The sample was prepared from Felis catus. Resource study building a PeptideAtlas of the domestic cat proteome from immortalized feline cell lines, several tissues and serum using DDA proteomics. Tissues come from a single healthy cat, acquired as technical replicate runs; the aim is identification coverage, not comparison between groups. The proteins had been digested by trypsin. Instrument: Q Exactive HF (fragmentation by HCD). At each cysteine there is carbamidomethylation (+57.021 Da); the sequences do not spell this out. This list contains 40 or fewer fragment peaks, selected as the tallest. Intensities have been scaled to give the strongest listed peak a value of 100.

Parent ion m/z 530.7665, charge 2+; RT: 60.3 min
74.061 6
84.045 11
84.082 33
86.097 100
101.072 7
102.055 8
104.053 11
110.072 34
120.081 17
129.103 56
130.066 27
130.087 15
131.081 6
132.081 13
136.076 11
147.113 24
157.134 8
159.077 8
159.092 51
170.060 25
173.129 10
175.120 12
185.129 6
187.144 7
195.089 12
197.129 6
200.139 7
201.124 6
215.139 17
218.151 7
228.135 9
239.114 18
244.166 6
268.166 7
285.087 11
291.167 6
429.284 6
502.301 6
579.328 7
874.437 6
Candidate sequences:
  WDAWNQLK 90%
Modified residues: none | Chemical formula: C50H69N13O13 | Calculated mass: 1059.5138 Da | Bonds covered: 3 of 7 | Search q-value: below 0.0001 | Protein: Acyl-CoA-binding protein (REEP5, A0ABI7WN12) | Residues: 146-153 | Neutral mass: 1059.518 Da
Fragment matches: 84.045 = imm. Q-NH3 | 84.082 = imm. K-NH3 | 86.097 = imm. L/I | 101.072 = imm. Q | 129.103 = y1-H2O | 130.087 = y1-NH3 | 147.113 = y1 | 159.092 = imm. W | 502.301 = y4 | 874.437 = y7